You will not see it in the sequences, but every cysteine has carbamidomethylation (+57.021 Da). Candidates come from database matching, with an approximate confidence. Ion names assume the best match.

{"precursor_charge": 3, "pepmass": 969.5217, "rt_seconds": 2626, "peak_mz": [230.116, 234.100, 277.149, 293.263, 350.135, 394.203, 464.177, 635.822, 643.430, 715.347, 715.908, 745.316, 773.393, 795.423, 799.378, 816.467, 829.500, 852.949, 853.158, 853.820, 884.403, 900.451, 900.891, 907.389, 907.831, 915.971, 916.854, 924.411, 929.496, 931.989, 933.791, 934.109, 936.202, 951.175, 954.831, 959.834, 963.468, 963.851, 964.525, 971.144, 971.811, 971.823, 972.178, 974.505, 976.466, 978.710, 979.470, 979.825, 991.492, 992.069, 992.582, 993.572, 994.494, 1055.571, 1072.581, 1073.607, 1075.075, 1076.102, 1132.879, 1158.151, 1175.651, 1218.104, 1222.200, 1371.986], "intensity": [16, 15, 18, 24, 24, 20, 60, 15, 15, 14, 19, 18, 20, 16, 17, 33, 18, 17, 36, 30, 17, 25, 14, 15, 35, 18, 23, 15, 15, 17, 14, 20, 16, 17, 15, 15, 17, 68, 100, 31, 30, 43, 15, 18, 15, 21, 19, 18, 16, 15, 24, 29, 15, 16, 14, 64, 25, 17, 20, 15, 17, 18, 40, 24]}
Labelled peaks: 715.908 (y13++); 992.069 (y18++); 1073.607 (y19++ +Y); 1222.200 (y22++ +PSL); 350.135 (b3 +GEY); 464.177 (b4 +N); 924.411 (b8); 907.389 (b8-NH3); 963.851 (precursor-NH3+++)
Shortlist:
- GEYNPSLYPTQLIKPVSGELVFLVDK (0.60)
- another sequence or form (0.40)

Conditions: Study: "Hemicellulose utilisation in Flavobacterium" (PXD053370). The sample analysed here came from Flavobacterium sp. F52. Whole-cell proteomics of Flavobacterium strains grown on xyloglucan versus glucose as sole carbon source to identify the machinery for xyloglucan utilisation. Triplicate cultures were compared by label-free quantification, revealing an induced polysaccharide utilisation locus (XyGUL). Recorded for this sample: strain: DSM2064 (UW101); material: whole cells; medium: minimal A medium with xyloglucan. enzyme=trypsin. Run on Orbitrap Fusion.